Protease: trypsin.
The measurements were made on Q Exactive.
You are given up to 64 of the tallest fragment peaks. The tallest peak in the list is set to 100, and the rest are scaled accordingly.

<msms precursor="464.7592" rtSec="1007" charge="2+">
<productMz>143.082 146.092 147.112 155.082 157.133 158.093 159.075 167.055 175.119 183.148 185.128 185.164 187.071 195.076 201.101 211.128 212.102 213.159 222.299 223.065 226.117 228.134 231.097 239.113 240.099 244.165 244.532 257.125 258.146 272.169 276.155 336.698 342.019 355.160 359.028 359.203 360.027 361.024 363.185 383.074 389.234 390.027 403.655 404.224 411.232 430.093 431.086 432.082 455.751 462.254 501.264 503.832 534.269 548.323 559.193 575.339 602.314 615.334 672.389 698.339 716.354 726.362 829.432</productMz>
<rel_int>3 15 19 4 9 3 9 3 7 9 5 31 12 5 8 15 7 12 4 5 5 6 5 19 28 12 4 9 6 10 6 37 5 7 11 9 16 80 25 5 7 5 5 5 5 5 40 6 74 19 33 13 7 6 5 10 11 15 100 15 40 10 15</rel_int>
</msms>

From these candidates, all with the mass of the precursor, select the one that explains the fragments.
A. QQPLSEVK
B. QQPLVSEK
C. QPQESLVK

B

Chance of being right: 99%
Ions assigned:
* 147.112 = y1
* 276.155 = y2
* 363.185 = y3
* 462.254 = y4
* 575.339 = y5
* 672.389 = y6
* 336.698 = y6^2+
* 257.125 = b2
* 258.146 = y2-H2O
* 239.113 = b2-H2O
* 240.099 = b2-NH3
* 548.323 = b5-H2O
* 455.751 = parent-H2O^2+